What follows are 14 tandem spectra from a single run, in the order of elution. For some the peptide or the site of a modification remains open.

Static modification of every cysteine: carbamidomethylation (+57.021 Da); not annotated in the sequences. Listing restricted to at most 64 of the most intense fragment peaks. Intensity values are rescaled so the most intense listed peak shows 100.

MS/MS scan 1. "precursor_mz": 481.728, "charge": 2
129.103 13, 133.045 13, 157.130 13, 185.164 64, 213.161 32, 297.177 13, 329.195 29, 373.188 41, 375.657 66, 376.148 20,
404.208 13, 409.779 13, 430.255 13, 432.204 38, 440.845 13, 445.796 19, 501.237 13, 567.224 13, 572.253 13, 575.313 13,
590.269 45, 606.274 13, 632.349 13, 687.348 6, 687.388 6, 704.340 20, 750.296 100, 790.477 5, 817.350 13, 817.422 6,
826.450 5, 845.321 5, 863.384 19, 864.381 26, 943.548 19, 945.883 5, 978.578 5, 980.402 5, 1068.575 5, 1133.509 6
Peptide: no confident match

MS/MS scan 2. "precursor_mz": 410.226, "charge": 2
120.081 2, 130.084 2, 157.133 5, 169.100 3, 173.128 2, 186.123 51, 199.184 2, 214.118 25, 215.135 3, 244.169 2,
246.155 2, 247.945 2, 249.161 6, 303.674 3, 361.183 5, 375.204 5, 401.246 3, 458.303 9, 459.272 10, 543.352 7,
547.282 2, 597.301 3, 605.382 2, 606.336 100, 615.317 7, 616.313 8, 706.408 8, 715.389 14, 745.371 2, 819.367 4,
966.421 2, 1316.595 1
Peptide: no confident match

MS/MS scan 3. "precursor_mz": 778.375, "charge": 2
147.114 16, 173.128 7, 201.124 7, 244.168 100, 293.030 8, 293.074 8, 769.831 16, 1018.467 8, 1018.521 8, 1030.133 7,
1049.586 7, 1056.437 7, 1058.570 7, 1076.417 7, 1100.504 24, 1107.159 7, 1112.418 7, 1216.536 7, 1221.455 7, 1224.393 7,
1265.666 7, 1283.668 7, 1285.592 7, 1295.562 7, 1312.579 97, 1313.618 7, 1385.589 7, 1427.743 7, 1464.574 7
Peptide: SLDGTTMSHGIPDPK, medium, 80%
Matched peaks: [(147.114, "y1"), (173.128, "a2"), (201.124, "b2"), (244.168, "y2"), (1100.504, "b11"), (1312.579, "b13")]

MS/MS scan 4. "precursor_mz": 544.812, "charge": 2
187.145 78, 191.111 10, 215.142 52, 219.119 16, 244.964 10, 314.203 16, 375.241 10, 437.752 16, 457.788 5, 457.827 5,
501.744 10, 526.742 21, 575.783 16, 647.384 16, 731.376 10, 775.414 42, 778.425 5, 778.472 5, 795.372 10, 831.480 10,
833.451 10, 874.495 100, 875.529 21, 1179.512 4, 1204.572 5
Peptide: unassigned

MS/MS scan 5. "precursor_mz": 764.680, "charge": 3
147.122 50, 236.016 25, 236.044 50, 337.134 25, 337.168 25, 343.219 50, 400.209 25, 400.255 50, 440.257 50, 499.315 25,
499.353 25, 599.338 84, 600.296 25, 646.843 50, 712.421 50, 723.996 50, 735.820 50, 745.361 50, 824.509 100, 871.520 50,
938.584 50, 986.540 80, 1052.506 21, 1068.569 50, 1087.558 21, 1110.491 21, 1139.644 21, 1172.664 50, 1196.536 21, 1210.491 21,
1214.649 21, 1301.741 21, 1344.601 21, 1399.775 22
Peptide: unknown

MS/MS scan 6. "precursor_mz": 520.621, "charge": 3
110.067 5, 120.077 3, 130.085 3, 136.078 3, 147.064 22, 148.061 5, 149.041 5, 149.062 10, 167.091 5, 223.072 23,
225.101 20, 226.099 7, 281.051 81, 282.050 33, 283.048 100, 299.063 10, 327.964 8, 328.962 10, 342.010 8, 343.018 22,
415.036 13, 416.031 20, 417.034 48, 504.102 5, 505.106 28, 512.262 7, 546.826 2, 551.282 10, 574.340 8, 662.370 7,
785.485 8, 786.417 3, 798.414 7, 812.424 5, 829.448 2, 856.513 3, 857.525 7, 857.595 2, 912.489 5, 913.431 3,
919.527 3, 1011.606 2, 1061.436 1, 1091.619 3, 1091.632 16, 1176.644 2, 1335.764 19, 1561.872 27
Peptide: no confident match

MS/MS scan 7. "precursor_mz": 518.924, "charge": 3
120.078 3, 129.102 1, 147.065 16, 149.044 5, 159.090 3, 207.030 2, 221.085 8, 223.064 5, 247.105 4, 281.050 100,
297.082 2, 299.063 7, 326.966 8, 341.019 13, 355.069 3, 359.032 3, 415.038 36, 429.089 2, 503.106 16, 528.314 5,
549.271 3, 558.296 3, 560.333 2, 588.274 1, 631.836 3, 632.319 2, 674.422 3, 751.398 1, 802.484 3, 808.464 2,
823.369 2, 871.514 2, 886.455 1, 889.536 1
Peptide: EYFTKGDWPNAVK, fairly high, 85%
Modifications: none | Calculated monoisotopic mass: 1553.7514 Da | Backbone bonds with an ion: 4 of 12 | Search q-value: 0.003
Matched peaks: [(120.078, "imm. F"), (129.102, "y1-H2O"), (159.090, "imm. W"), (528.314, "y5"), (558.296, "y10^2+"), (631.836, "y11^2+"), (823.369, "b7-H2O"), (886.455, "y8")]

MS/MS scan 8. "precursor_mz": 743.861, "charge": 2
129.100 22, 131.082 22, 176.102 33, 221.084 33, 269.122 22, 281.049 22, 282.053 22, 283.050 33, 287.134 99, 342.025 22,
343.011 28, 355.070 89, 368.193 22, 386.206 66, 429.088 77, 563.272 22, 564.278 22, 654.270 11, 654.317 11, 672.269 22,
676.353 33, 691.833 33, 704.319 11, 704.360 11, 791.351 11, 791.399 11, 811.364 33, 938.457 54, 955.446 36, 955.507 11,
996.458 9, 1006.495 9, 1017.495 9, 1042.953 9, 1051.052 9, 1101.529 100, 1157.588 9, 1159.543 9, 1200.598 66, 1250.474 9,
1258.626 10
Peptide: unidentified

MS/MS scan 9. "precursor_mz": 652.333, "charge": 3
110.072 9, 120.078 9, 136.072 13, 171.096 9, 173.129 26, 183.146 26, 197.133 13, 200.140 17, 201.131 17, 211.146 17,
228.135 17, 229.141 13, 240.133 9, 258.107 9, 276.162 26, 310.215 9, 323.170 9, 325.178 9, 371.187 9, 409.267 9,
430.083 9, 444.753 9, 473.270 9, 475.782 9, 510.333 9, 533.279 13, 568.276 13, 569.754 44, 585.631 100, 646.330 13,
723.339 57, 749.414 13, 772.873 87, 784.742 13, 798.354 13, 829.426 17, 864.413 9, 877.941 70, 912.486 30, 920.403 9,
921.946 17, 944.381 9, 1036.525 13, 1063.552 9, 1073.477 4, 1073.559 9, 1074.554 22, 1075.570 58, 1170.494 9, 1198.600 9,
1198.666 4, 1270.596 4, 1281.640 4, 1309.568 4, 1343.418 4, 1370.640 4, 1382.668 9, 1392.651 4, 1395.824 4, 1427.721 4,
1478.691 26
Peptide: LSPIVVYYREDSAADTR, fairly high, 90%
Modifications: none | Calculated monoisotopic mass: 1953.9796 Da | Backbone bonds with an ion: 5 of 16 | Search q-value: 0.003
Matched peaks: [(173.129, "a2"), (258.107, "internal AAD"), (276.162, "y2"), (310.215, "internal PIV"), (510.333, "b5"), (585.631, "y15^3+"), (646.330, "precursor-H2O^3+"), (723.339, "y12^2+"), (772.873, "y13^2+"), (829.426, "y14^2+"), (877.941, "y15^2+")]

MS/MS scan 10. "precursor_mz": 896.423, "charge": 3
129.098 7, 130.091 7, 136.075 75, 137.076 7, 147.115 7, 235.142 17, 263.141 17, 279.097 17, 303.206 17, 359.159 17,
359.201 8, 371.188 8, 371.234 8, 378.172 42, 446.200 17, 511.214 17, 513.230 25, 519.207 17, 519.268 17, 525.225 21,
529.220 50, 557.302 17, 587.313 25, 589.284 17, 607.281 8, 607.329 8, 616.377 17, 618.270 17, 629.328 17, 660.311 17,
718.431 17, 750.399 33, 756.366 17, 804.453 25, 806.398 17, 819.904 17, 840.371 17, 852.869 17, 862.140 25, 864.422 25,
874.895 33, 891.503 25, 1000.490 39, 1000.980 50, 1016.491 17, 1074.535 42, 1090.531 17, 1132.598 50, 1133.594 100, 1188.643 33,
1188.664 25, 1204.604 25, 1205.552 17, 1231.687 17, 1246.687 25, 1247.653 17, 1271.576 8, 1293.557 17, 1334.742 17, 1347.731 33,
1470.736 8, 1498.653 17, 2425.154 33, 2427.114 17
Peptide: VYDYFGGGNNMHTVPATLYPVESR, medium, 80%
Matched peaks: [(136.075, "imm. Y"), (235.142, "a2"), (263.141, "b2"), (378.172, "b3"), (587.313, "y5"), (607.329, "y11-H2O^2+"), (750.399, "y6"), (1000.490, "y19^2+"), (1090.531, "b20-H2O^2+"), (1132.598, "y10"), (1231.687, "y11"), (2425.154, "y22")]

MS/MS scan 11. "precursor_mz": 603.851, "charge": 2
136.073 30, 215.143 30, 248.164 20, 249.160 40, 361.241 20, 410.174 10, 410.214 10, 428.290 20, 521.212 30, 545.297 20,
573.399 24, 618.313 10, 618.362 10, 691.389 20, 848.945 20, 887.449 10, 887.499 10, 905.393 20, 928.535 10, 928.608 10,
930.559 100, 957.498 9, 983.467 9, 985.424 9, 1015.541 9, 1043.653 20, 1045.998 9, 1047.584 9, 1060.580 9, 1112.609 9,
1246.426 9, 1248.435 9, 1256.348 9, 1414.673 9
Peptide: YLDELVLLTK, fairly high, 85%
Modifications: none | Calculated monoisotopic mass: 1205.6907 Da | Backbone bonds with an ion: 6 of 9 | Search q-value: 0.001
Matched peaks: [(136.073, "imm. Y"), (215.143, "internal LT"), (248.164, "y2"), (249.160, "a2"), (361.241, "y3"), (573.399, "y5"), (930.559, "y8"), (1043.653, "y9"), (1060.580, "b9")]

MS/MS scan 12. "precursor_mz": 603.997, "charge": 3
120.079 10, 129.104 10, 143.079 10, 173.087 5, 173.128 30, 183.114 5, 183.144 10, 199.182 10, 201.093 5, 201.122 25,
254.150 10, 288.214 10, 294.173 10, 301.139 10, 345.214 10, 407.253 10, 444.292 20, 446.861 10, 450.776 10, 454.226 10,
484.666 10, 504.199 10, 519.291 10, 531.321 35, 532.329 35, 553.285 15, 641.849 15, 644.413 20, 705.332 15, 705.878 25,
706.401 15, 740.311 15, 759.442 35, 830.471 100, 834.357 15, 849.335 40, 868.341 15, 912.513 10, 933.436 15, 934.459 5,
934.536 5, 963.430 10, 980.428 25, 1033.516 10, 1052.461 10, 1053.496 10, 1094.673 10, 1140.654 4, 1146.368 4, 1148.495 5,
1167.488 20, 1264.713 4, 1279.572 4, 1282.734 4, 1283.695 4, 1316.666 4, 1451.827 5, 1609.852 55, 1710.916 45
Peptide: VTAQQLQETFKELFK, medium, 65%
Matched peaks: [(120.079, "imm. F"), (173.128, "a2"), (183.114, "b2-H2O"), (201.122, "b2"), (254.150, "b3-H2O"), (641.849, "y10^2+"), (705.878, "y11^2+"), (912.513, "y7"), (1609.852, "y13"), (1710.916, "y14")]

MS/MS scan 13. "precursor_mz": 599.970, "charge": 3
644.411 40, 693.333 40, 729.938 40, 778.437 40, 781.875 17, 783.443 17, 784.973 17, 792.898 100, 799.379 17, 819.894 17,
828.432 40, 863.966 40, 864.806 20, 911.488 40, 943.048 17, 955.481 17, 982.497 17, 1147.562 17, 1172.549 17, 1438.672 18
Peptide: none found

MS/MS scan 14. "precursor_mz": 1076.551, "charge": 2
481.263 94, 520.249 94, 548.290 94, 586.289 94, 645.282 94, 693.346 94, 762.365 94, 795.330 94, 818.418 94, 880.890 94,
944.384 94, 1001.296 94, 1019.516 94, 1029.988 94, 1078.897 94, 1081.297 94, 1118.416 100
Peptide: no peptide assigned

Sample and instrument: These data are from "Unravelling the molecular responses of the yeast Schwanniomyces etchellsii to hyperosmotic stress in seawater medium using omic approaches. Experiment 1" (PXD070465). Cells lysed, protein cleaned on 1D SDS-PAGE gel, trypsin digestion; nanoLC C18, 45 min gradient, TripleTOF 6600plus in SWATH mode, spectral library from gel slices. Conditions of this sample: organism: Schwanniomyces etchellsii; strain: CECT 11406; material: yeast cells. Digestion: trypsin. Spectra from TripleTOF 6600+.